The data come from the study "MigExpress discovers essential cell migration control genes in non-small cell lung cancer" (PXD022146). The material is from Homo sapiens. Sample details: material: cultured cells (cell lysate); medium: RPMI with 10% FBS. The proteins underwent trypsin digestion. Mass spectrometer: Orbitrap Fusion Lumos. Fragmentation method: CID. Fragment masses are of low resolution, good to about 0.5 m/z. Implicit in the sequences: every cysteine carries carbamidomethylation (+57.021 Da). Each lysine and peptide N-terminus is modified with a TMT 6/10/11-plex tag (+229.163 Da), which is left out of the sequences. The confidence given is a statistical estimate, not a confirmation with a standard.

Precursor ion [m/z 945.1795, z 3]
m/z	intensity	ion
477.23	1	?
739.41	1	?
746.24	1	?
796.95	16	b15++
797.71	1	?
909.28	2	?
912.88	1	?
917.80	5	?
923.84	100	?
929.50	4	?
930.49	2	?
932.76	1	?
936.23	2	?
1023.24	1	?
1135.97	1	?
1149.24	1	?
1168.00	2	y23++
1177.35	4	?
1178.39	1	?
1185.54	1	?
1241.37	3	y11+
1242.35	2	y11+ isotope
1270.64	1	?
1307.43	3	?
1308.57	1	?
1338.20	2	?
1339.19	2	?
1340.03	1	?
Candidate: GLVGAVARPTGGIVDM[Oxidation]ASSTFQGIQR 0.90
Mods: oxidation on M16; Monoisotopic mass: 2832.5119 Da; Precursor mass error: +1.7 ppm; Intensity explained: 14%; Backbone bonds with an ion: 2 of 25; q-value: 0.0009; Source protein: Intermembrane lipid transfer protein VPS13C (VPS13C, Q709C8); Taxon: Homo sapiens; Precursor neutral mass: 2832.517 Da; Stretches of unproven order: G1-V3, G4-D15, M16-R26